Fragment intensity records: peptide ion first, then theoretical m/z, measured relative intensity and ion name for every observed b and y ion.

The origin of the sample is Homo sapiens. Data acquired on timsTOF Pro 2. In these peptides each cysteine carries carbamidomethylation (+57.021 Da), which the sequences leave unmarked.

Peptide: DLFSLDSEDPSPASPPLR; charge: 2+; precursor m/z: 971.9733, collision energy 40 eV
376.187|0.67 [b3],
385.256|0.78 [y3],
463.219|1.00 [b4],
482.309|0.79 [y4],
569.341|0.83 [y5],
576.303|0.47 [b5],
691.330|0.52 [b6],
737.430|0.50 [y7],
778.362|0.12 [b7],
824.462|0.42 [y8],
907.404|0.50 [b8],
921.515|0.60 [y9],
1022.431|0.52 [b9],
1036.542|0.11 [y10],
1119.484|0.36 [b10],
1165.585|0.53 [y11],
1252.617|0.38 [y12],
1367.644|0.36 [y13],
1480.728|0.43 [y14]

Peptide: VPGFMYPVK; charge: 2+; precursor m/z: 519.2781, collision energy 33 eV
343.234|1.00 [y3],
506.297|0.63 [y4],
532.259|0.54 [b5],
637.338|0.30 [y5],
695.322|0.36 [b6],
784.406|0.14 [y6],
841.428|0.06 [y7],
938.480|0.07 [y8]

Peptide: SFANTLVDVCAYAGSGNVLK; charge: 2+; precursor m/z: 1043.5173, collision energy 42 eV
420.188|1.00 [b4],
521.235|0.66 [b5],
530.330|0.71 [y5],
634.320|0.71 [b6],
674.383|0.30 [y7],
733.388|0.78 [b7],
908.484|0.70 [y9],
947.483|0.30 [b9],
979.521|0.10 [y10],
1139.551|0.42 [y11],
1238.620|0.69 [y12],
1353.647|0.53 [y13],
1452.715|0.43 [y14],
1565.799|0.41 [y15]

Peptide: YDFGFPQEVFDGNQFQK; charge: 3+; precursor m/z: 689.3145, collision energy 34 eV
361.185|1.00 [y6²⁺],
426.166|0.68 [b3],
541.767|0.74 [y9²⁺],
721.363|0.40 [y6],
836.390|0.37 [y7],
855.367|0.58 [b7],
894.423|0.99 [y15²⁺],
983.458|0.72 [y8],
984.410|0.40 [b8],
1082.526|0.23 [y9],
1083.478|0.40 [b9],
1211.569|0.44 [y10],
1345.573|0.32 [b11]

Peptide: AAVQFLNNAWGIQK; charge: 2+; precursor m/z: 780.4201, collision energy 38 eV
242.150|0.77 [b3],
275.171|0.43 [y2],
370.208|0.28 [b4],
388.255|0.40 [y3],
445.277|0.44 [y4],
517.277|0.23 [b5],
630.361|0.31 [b6],
631.356|1.00 [y5],
702.393|0.40 [y6],
744.404|0.43 [b7],
816.436|0.60 [y7],
858.447|0.16 [b8],
929.484|0.38 [b9],
930.479|0.64 [y8],
1043.563|0.80 [y9],
1115.563|0.30 [b10],
1172.585|0.09 [b11],
1190.632|0.34 [y10],
1318.690|0.19 [y11]

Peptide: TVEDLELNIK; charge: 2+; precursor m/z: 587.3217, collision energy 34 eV
201.123|0.31 [b2],
260.197|0.60 [y2],
330.166|0.06 [b3],
374.240|0.27 [y3],
445.193|0.60 [b4],
558.277|0.37 [b5],
729.451|0.20 [y6],
844.477|0.31 [y7],
973.520|1.00 [y8],
1072.589|0.13 [y9]

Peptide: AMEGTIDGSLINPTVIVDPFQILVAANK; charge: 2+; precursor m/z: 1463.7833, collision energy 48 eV
332.193|0.63 [y3],
403.230|1.00 [y4],
502.298|0.44 [y5],
603.281|0.39 [b6],
615.382|0.68 [y6],
718.308|0.48 [b7],
1100.646|0.24 [y10],
1202.572|0.14 [b12],
1427.826|0.20 [y13]

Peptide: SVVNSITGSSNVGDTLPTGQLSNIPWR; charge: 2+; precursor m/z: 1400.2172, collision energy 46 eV
458.251|1.00 [y3],
571.335|0.48 [y4],
600.335|0.68 [b6],
701.383|0.75 [b7],
1145.580|0.24 [b12],
1202.601|0.47 [b13],
1268.675|0.10 [y11],
1482.806|0.11 [y13]